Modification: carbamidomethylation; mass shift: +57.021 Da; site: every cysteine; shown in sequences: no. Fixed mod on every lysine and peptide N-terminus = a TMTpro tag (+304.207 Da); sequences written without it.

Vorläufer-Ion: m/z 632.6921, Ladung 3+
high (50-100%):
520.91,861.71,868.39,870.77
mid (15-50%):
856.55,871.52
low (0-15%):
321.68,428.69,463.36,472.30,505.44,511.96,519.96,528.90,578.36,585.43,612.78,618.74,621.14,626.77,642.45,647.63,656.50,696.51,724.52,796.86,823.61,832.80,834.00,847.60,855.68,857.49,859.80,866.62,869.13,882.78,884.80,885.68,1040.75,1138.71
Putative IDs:
1. AEHVDSLVRPALER | 80%
2. AEHVDTVVRPALER | 15%
Precursor neutral mass: 1895.054 Da
Peak identities for the leading candidate: 472.30 b6++, 505.44 b2, 520.91 y9++, 528.90 b7++, 585.43 y5, 642.45 b3, 656.50 b9++, 823.61 y7-NH3, 856.55 b5, 857.49 b5 M+1, 861.71 b13++, 1040.75 y9

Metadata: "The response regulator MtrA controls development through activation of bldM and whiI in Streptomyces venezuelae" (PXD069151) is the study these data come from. Source organism: Streptomyces venezuelae. Digestion: trypsin. The instrument was Orbitrap Eclipse, and the fragmentation method was CID. Fragment masses are of low resolution, good to about 0.5 m/z.